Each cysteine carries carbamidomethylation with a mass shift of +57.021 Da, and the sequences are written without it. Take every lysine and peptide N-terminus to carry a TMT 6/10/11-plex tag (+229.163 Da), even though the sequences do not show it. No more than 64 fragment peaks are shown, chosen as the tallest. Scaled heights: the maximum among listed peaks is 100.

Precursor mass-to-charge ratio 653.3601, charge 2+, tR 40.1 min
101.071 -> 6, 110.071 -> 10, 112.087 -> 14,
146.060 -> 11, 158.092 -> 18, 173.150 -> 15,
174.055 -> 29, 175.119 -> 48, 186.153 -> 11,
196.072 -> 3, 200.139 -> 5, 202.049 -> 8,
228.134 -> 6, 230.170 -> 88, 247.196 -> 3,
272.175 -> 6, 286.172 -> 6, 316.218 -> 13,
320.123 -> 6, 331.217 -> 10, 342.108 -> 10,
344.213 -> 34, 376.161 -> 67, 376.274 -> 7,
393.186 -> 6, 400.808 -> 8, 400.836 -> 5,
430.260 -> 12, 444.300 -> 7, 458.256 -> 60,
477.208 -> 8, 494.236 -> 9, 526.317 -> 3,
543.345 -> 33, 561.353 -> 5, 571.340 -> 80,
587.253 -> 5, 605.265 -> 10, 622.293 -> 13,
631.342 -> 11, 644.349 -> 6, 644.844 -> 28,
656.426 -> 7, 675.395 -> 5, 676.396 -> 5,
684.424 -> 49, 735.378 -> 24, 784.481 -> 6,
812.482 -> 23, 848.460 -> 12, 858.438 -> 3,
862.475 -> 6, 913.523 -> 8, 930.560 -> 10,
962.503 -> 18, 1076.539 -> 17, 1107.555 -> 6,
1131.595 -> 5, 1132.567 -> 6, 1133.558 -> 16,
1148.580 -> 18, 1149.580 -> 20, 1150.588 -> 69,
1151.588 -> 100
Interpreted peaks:
175.119 → y1 +R
393.186 → y2 +W[Dioxidation]
494.236 → y3 +T
622.293 → y4 +Q
735.378 → y5 +I
848.460 → y6 +I
962.503 → y7 +N
344.213 → b1 +N
458.256 → b2 +N
571.340 → b3 +I
684.424 → b4 +I
812.482 → b5 +Q
913.523 → b6 +T
1131.595 → b7 +W[Dioxidation]
158.092 → y1-NH3
376.161 → y2-NH3
477.208 → y3-NH3
605.265 → y4-NH3
316.218 → a1
430.260 → a2
543.345 → a3
656.426 → a4
644.349 → parent-H2O++
644.844 → parent-NH3++
200.139 → int NI-CO
228.134 → int NI
320.123 → int TW[Dioxidation]
101.071 → immonium Q
112.087 → immonium R-NH3
230.170 → cleaved tag
Call: NNIIQTW[Dioxidation]R
Est. probability: 90%
Other contenders: nothing close
Mods: dioxidation on W7; Mass error: +1.3 ppm; Source protein: Glycine--tRNA ligase (Gars1, Q5I0G4); Residues: 148-155; Organism: Rattus norvegicus; Residues whose order the peaks leave open: none

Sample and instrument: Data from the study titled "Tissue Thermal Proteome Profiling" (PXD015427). Sample origin: Rattus norvegicus. The enzyme used for digestion was trypsin. Setup: Q Exactive, HCD.